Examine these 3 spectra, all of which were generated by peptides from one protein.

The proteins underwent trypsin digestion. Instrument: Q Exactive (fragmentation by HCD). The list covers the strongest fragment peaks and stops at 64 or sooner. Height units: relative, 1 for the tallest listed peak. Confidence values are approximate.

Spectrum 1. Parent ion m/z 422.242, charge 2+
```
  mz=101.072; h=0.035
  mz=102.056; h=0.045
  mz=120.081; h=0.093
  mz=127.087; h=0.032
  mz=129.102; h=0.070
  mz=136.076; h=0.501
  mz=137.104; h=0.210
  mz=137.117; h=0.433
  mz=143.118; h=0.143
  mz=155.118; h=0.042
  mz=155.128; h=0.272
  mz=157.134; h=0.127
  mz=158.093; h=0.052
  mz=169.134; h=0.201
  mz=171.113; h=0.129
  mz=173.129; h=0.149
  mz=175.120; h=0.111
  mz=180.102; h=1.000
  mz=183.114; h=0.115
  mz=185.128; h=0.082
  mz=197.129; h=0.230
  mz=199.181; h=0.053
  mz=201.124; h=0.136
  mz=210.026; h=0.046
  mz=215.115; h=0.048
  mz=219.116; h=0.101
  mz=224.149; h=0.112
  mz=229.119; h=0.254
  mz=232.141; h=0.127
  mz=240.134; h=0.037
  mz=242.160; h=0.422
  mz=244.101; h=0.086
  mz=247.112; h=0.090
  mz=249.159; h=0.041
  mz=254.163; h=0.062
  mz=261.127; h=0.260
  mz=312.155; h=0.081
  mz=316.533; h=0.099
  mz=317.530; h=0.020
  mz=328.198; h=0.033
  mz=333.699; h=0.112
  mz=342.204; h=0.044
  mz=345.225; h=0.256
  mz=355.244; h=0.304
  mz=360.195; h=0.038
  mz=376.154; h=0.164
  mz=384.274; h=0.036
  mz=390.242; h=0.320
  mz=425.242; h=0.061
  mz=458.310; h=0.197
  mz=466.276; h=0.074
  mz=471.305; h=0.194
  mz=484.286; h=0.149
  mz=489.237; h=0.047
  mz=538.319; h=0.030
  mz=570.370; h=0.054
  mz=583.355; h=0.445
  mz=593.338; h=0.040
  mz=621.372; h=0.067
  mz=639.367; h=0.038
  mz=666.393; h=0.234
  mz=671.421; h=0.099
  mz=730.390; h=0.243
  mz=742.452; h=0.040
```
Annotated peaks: y5 = 583.355, y1-H2O = 137.117, y2 = 242.160, precursor-CH4SO++ = 390.242, y3 = 355.244, y1 = 155.128, b2 = 261.127, y6 = 730.390, y6-CH4SO = 666.393, b2-CH4SO = 197.129, int M(ox)VE = 376.154, y4 = 484.286, y2-H2O = 224.149, y4-H2O = 466.276, b4-CH4SO = 425.242, b4 = 489.237, imm E = 102.056, int VEL = 342.204, b3 = 360.195
Leading candidate: LM(ox)VELSK(+8) (prob. 99%)

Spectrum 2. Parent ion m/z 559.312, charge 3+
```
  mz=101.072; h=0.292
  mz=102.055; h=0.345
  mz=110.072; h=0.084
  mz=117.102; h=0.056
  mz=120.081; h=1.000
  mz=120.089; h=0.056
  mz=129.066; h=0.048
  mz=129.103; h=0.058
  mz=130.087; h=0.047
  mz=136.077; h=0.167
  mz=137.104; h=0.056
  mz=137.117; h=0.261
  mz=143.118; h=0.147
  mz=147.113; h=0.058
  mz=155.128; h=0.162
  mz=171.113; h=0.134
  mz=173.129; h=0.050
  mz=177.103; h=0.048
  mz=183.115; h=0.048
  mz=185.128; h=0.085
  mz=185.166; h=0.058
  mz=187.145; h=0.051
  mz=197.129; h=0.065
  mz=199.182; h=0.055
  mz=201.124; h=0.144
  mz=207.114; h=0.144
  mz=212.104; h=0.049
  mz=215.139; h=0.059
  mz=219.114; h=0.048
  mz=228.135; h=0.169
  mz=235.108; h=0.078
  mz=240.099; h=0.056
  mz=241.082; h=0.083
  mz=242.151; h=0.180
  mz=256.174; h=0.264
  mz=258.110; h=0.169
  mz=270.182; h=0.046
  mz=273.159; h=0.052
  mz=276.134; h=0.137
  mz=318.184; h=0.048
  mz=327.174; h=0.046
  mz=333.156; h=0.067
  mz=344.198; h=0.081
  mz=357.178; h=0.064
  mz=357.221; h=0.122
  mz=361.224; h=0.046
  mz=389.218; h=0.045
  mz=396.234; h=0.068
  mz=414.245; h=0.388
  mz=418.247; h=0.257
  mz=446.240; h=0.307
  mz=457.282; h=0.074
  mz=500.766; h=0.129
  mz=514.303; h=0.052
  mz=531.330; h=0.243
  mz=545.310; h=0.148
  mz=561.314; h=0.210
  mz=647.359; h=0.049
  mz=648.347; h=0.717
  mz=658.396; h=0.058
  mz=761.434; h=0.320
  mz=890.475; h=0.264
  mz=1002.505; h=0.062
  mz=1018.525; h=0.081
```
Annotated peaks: imm F = 120.081, y6 = 648.347, y4 = 414.245, imm E = 102.055, y7 = 761.434, b5 = 446.240, imm Q = 101.072, y2 = 256.174, y8 = 890.475, y1-H2O = 137.117, a5 = 418.247, y5 = 561.314, int AGL = 242.151, int VQ = 228.135, int QE = 258.110, y1 = 155.128, a2 = 143.118, int IS = 201.124, int SF-CO = 207.114, int GFA = 276.134, b2 = 171.113, y9-H2O++ = 500.766, y3 = 357.221, y9 = 1018.525, int SF = 235.108, y4-H2O = 396.234, int GFAG = 333.156, int VQE = 357.178, b7 = 658.396, int QE-H2O = 240.099, int IS-CO = 173.129, int IS-H2O = 183.115, b3 = 318.184, int AG = 129.066, int FA = 219.114, int GLV = 270.182, a4 = 361.224, b4 = 389.218
Leading candidate: LGFAGLVQEISFGTTK(+8) (prob. 98%)

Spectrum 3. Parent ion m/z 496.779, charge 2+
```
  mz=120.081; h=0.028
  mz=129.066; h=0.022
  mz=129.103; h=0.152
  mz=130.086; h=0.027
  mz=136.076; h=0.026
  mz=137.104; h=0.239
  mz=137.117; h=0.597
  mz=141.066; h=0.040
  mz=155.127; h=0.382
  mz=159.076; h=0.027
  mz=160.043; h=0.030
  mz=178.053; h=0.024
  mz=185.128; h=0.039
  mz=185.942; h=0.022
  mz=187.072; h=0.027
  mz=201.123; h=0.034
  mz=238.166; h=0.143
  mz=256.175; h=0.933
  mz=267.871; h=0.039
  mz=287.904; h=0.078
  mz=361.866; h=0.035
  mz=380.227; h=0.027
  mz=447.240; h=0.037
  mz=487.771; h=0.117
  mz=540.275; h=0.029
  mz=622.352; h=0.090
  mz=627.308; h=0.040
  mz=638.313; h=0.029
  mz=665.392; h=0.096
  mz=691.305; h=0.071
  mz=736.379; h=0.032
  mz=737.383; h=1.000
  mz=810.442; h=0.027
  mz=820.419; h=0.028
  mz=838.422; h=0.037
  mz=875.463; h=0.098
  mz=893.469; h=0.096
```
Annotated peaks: b7 = 737.383, y2 = 256.175, y1-H2O = 137.117, y1 = 155.127, a2 = 129.103, y2-H2O = 238.166, precursor-H2O++ = 487.771, y8-H2O = 875.463, y8 = 893.469, b6 = 622.352, b8 = 838.422, y8++ = 447.240, b8-H2O = 820.419, b4 = 380.227
Leading candidate: VGGR(+10)LEDTK(+8) (prob. 99%)

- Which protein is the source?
  T-complex protein 1 subunit epsilon (CCT5, P48643, Homo sapiens).

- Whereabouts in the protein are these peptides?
  LMVELSK (90-96), VGGRLEDTK (215-223), LGFAGLVQEISFGTTK (353-368).

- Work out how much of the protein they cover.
  Covered residues: 32/541 (6%).